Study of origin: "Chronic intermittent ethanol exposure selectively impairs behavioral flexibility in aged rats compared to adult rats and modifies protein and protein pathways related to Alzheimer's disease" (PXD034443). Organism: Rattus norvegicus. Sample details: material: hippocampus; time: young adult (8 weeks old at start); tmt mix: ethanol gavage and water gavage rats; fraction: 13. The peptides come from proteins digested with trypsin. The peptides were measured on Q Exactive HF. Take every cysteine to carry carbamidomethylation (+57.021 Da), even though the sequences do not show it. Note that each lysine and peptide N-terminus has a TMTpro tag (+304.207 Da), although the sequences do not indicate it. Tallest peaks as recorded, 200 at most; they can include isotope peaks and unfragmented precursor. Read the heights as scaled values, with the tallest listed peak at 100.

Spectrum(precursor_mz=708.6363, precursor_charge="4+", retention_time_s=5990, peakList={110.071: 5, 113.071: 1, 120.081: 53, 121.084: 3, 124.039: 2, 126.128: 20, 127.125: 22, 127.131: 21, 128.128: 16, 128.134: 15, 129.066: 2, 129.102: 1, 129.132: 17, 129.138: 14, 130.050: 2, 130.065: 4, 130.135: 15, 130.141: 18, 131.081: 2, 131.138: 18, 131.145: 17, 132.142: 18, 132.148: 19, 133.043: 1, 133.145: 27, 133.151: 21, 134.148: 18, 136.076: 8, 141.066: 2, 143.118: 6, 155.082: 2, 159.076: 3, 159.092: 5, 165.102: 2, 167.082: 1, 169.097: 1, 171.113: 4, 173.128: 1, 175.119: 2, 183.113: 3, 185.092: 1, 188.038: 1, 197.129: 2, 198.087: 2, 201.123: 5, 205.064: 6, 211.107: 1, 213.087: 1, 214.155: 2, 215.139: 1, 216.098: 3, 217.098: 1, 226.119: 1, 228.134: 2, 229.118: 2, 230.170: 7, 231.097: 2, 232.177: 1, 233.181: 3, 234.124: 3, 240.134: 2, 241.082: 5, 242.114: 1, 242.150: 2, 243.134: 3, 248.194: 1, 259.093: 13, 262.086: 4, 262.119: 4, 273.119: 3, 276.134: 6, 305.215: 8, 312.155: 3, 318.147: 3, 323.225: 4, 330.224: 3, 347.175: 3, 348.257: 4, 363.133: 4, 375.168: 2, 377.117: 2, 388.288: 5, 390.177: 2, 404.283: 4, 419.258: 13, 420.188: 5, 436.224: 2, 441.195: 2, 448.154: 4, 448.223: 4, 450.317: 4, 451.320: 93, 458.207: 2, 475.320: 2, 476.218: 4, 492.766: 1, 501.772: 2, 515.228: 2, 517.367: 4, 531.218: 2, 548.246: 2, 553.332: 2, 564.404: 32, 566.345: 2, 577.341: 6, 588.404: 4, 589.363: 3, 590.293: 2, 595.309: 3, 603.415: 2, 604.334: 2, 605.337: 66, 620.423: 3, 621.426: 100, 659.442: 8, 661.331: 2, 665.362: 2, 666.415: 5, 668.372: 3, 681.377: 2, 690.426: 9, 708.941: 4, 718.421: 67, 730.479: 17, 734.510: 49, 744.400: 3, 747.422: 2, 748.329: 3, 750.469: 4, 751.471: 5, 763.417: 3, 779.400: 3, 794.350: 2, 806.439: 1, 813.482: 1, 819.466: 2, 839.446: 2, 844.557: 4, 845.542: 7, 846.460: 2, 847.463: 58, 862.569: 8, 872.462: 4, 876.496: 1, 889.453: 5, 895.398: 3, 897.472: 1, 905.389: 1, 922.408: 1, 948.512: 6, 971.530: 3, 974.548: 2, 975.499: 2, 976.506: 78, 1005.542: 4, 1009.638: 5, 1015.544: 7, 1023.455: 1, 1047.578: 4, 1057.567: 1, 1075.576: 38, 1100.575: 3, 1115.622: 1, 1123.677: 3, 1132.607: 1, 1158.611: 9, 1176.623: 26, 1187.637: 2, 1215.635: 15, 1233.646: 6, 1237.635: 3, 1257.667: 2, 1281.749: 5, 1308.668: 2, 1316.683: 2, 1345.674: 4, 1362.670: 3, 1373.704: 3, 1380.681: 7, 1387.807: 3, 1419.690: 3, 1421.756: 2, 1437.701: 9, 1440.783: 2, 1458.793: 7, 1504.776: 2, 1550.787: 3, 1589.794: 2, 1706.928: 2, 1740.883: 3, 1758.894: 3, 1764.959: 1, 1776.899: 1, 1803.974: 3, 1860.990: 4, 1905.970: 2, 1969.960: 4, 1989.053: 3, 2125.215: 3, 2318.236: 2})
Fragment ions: 451.320 is y1 +K; 564.404 is y2 +L; 621.426 is y3 +G; 734.510 is y4 +L; 862.569 is y5 +Q; 1009.638 is y6 +F; 1123.677 is y7 +N; 1281.749 is y9 +GT; 1057.567 is y17 2+; 419.258 is b1 +N; 605.337 is b2 +W; 718.421 is b3 +I; 847.463 is b4 +E; 976.506 is b5 +E; 1075.576 is b6 +V; 1176.623 is b7 +T; 1233.646 is b8 +G; 1380.681 is b9 +M[Oxidation]; 1437.701 is b10 +G; 1550.787 is b11 +I; 1969.960 is b15; 603.415 is y3-H2O; 845.542 is y5-NH3; 1158.611 is b7-H2O; 1215.635 is b8-H2O; 1316.683 is b9-CH4SO; 1362.670 is b9-H2O; 1373.704 is b10-CH4SO; 1419.690 is b10-H2O; 1589.794 is b12-H2O; 1758.894 is b14-CH4SO; 1905.970 is b15-CH4SO; 577.341 is a2; 690.426 is a3; 819.466 is a4; 948.512 is a5; 1047.578 is a6; 131.081 is TG-CO internal; 141.066 is TG-H2O internal; 143.118 is GI-CO internal; 159.076 is TG internal; 171.113 is GI internal; 173.128 is VT-CO internal; 183.113 is VT-H2O internal; 198.087 is TN-H2O internal; 201.123 is VT internal; 205.064 is GM[Oxidation] internal; 211.107 is EV-H2O internal; 214.155 is QL-CO internal; 215.139 is IE-CO internal; 216.098 is TN internal; 228.134 is GIG internal; 229.118 is EV internal; 231.097 is EE-CO internal; 234.124 is NF-CO internal; 241.082 is EE-H2O internal; 242.150 is QL internal; 243.134 is IE internal; 259.093 is EE internal; 262.086 is GM[Oxidation]G internal; 262.119 is NF internal; 273.119 is GTN internal; 276.134 is FQ internal; 318.147 is M[Oxidation]GI internal; 363.133 is TGM[Oxidation]G internal; 375.168 is GM[Oxidation]GI internal; 390.177 is NFQ internal; 420.188 is GTNF internal; 120.081 is F immonium; 159.092 is W immonium; 305.215 is whole tag; 126.128 is reporter ion; 127.125 is reporter ion; 127.131 is reporter ion; 128.128 is reporter ion; 128.134 is reporter ion; 129.132 is reporter ion; 129.138 is reporter ion; 130.135 is reporter ion; 130.141 is reporter ion; 131.138 is reporter ion; 131.145 is reporter ion; 132.142 is reporter ion; 132.148 is reporter ion; 133.145 is reporter ion; 133.151 is reporter ion; 134.148 is reporter ion; 121.084 is F immonium isotope
Leading candidate: NWIEEVTGM[Oxidation]GIGTNFQLGLK
Est. probability: 0.99
Alternative assignments: none
Bond coverage: 18 of 19